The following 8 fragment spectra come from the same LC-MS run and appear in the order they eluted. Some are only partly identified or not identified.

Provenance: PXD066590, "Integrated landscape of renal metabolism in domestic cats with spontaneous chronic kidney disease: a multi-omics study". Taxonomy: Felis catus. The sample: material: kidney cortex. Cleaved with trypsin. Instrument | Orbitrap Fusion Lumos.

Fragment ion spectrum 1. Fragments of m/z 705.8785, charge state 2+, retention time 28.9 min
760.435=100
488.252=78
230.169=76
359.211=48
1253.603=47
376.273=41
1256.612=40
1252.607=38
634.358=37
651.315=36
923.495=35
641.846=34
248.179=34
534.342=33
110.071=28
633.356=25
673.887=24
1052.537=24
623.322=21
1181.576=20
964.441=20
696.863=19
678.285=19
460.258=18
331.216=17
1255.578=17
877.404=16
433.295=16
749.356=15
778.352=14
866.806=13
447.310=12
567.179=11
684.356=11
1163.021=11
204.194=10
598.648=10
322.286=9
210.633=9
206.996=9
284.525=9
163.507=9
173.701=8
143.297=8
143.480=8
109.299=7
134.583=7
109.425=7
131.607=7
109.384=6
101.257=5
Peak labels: nothing assigned
Assignment: no reliable match
Neutral mass: 1409.742 Da

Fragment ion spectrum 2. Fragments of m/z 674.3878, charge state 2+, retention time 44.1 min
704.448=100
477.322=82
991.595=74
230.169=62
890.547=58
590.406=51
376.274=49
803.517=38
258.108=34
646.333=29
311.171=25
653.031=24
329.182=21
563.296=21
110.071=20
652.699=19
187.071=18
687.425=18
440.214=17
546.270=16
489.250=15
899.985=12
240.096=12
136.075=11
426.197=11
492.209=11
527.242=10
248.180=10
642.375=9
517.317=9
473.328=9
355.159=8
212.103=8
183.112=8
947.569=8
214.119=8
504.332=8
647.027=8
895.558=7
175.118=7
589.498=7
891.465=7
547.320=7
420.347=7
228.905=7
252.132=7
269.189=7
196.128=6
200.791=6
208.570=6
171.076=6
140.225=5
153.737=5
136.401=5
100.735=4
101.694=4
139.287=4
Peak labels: nothing assigned
Assignment: unassigned
Neutral mass: 1346.761 Da

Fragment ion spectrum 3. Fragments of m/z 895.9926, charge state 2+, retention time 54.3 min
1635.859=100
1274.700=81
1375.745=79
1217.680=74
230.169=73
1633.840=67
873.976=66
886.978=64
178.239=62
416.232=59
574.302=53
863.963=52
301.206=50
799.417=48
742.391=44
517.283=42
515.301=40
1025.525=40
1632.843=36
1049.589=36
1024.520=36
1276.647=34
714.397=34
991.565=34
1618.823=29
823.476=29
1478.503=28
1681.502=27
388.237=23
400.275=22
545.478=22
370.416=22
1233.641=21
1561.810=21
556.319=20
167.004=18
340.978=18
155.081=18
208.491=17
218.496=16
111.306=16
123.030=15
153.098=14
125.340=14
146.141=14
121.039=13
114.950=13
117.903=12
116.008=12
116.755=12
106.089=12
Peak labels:
230.169: whole tag
388.237: a2
416.232: b2
517.283: b3
556.319: y6
574.302: b4
714.397: a6
742.391: b6
799.417: b7
823.476: y9
886.978: parent-NH3²⁺
991.565: y11
1024.520: b10
1025.525: b10+i
Assignment: (tmt)-GETGPAGPAGPIGPVGAR isolated at M+1 - 90%
Chemical formula: C75[13C]4H129N22[15N]O24
Share of listed intensity explained: 33%
Neutral mass: 1789.971 Da (M+1 peak)
Order taken from the database: G1-E2, P5-A6, P8-A9, P11-I12, G13-R18

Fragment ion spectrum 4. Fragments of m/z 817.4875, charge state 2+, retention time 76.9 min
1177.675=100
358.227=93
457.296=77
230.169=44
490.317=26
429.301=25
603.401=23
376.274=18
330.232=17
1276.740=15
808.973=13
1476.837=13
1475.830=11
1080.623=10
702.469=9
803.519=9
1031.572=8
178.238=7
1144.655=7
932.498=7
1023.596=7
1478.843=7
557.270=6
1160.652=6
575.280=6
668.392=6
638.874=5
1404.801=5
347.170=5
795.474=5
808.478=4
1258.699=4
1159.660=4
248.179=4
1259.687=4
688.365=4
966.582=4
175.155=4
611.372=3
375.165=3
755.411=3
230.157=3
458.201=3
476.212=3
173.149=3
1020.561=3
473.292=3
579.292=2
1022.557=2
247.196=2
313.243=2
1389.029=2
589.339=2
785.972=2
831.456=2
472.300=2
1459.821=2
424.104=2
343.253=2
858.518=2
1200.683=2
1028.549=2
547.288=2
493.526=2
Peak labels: nothing assigned
Assignment: unassigned
Neutral mass: 1632.960 Da

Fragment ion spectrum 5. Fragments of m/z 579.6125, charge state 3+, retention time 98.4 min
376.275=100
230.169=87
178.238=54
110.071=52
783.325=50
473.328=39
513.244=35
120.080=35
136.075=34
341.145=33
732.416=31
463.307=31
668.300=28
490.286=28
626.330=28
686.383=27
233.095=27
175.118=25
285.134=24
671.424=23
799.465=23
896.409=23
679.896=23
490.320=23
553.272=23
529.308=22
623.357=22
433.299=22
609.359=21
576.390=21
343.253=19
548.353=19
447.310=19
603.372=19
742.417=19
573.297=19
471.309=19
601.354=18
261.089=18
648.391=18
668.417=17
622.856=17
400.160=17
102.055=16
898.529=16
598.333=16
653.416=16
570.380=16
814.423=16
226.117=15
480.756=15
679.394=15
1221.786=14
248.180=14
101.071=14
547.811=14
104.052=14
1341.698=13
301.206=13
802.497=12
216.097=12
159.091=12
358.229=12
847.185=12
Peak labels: nothing assigned
Assignment: none found
Neutral mass: 1735.816 Da

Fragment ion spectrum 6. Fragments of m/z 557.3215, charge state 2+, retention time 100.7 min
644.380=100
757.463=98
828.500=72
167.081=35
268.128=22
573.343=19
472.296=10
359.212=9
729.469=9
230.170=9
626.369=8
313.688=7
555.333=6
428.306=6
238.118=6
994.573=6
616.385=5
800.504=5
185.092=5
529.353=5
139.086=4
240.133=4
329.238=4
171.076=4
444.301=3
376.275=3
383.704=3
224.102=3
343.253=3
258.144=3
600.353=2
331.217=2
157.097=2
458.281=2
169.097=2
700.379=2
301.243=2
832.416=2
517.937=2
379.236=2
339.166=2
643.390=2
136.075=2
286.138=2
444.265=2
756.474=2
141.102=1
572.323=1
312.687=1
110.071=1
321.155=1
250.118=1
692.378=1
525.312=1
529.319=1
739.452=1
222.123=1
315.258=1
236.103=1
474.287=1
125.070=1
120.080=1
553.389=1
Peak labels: nothing assigned
Assignment: no confident match
Neutral mass: 1112.628 Da

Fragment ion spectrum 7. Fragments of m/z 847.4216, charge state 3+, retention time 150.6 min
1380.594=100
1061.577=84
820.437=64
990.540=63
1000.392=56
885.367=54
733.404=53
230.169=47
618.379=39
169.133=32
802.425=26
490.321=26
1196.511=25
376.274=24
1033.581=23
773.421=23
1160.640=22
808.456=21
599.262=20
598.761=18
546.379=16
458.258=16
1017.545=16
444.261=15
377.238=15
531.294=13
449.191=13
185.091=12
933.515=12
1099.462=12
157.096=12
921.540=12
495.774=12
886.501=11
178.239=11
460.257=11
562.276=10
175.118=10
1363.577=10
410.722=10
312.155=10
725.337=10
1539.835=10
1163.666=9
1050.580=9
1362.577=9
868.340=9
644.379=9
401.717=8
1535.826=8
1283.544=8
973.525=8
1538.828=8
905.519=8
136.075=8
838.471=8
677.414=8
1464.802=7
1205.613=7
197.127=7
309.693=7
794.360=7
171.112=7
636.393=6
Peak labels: nothing assigned
Assignment: unidentified
Neutral mass: 2539.243 Da

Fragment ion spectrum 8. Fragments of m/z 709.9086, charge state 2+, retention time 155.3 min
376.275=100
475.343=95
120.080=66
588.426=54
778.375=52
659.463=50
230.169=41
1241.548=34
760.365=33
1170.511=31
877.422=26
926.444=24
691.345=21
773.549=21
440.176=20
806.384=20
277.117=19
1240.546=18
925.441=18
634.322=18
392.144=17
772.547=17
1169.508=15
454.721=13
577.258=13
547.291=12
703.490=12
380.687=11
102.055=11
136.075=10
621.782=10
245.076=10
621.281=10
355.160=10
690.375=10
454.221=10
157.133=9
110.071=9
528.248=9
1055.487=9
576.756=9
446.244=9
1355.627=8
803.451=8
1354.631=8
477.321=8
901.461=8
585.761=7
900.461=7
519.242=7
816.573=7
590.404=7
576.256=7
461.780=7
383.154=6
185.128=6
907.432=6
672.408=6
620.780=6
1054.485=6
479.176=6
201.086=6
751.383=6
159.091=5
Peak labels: nothing assigned
Assignment: no reliable match
Neutral mass: 1417.803 Da
Several fragments fit a peptide of similar m/z: (tmt)-SETSGSFEDALLAIVK(tmt), charge 3, m/z 709.07; its peaks: y1 376.275, b2 446.244, y2 475.343, b3 547.291, y3 588.426, b4 634.322, y4 659.463, b5 691.345, y5 772.547, b6 778.375, b7 925.441, b8 1054.485, b10 1240.546